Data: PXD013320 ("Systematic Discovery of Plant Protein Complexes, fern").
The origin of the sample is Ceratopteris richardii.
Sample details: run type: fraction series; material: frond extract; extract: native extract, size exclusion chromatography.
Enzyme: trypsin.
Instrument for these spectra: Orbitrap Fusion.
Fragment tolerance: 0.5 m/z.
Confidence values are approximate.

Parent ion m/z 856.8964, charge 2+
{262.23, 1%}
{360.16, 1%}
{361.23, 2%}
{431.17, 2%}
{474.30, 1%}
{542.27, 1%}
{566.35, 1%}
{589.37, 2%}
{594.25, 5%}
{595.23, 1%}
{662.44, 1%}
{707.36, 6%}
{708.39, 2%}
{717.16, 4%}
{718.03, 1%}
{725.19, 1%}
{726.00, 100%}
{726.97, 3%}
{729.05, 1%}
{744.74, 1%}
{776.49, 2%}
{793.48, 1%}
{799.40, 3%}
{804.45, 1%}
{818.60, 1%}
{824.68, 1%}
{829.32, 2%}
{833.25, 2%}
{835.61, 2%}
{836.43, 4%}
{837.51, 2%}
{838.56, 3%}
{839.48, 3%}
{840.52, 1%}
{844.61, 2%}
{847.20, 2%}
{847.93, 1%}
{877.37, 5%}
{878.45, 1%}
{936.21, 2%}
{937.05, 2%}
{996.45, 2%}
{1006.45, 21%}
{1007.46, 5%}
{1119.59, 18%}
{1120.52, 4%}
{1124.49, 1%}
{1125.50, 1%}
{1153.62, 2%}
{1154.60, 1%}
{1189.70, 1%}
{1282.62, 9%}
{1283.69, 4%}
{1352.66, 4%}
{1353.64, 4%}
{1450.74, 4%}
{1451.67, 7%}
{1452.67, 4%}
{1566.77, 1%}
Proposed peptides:
  DFPAYIEC(cam)QDLVDK	0.99
Modifications: carbamidomethylation on C8
Calculated mass: 1711.7763 Da
Precursor error: +1.1 ppm
Intensity explained: 79%
Neutral mass: 1711.778 Da
Peaks accounted for:
{262.23, 1%} = ?
{360.16, 1%} = ?
{361.23, 2%} = y_3
{431.17, 2%} = ?
{474.30, 1%} = y_4
{542.27, 1%} = ?
{566.35, 1%} = ?
{589.37, 2%} = y_5
{594.25, 5%} = b_5
{595.23, 1%} = b_5 M+1
{662.44, 1%} = ?
{707.36, 6%} = b_6
{708.39, 2%} = b_6 M+1
{717.16, 4%} = ?
{718.03, 1%} = ?
{725.19, 1%} = ?
{726.00, 100%} = y_12^2+
{726.97, 3%} = ?
{729.05, 1%} = ?
{744.74, 1%} = ?
{776.49, 2%} = ?
{793.48, 1%} = ?
{799.40, 3%} = y_13^2+
{804.45, 1%} = ?
{818.60, 1%} = ?
{824.68, 1%} = ?
{829.32, 2%} = ?
{833.25, 2%} = ?
{835.61, 2%} = ?
{836.43, 4%} = b_7
{837.51, 2%} = b_7 M+1
{838.56, 3%} = ?
{839.48, 3%} = ?
{840.52, 1%} = ?
{844.61, 2%} = ?
{847.20, 2%} = ?
{847.93, 1%} = ?
{877.37, 5%} = y_7
{878.45, 1%} = y_7 M+1
{936.21, 2%} = ?
{937.05, 2%} = ?
{996.45, 2%} = b_8
{1006.45, 21%} = y_8
{1007.46, 5%} = y_8 M+1
{1119.59, 18%} = y_9
{1120.52, 4%} = y_9 M+1
{1124.49, 1%} = b_9
{1125.50, 1%} = ?
{1153.62, 2%} = ?
{1154.60, 1%} = ?
{1189.70, 1%} = ?
{1282.62, 9%} = y_10
{1283.69, 4%} = y_10 M+1
{1352.66, 4%} = b_11
{1353.64, 4%} = ?
{1450.74, 4%} = y_12
{1451.67, 7%} = b_12
{1452.67, 4%} = b_12 M+1
{1566.77, 1%} = ?